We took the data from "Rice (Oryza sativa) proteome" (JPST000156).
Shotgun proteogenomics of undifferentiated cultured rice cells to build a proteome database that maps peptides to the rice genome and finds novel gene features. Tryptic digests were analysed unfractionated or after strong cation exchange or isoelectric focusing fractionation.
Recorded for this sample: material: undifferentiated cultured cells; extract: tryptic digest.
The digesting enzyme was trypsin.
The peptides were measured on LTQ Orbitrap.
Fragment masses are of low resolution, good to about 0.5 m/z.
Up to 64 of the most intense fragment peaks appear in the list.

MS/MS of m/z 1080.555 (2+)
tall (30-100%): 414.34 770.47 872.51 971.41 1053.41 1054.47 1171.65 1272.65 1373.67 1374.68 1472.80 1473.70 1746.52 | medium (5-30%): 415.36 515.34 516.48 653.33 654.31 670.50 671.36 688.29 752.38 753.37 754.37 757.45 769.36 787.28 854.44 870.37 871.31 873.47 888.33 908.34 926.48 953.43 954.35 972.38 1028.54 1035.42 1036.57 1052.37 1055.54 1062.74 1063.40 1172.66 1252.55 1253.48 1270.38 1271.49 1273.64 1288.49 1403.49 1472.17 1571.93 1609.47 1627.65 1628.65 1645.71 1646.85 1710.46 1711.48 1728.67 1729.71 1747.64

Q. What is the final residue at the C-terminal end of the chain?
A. Lysine [K].

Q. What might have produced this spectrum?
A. ANSDSNVVTTVTVDELTPGLK
Match confidence: high, 99%

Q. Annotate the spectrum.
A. y4 = 414.34, y5 = 515.34, y7 = 757.45, y8 = 872.51, y11 = 1171.65, y12 = 1272.65, y13 = 1373.67, y14 = 1472.80, y15 = 1571.93, b7 = 688.29, b8 = 787.28, b9 = 888.33, b13 = 1288.49, b16 = 1645.71, y8-H2O = 854.44, y9-H2O = 953.43, b7-NH3 = 671.36, b8-H2O = 769.36, b9-H2O = 870.37, y9 or b10-H2O = 971.41, y4 M+1 = 415.36, y5 M+1 = 516.48, y8 M+1 = 873.47, y9-H2O M+1 = 954.35, y11 M+1 = 1172.66, y12 M+1 = 1273.64, y13 M+1 = 1374.68, y14 M+1 = 1473.70, b16 M+1 = 1646.85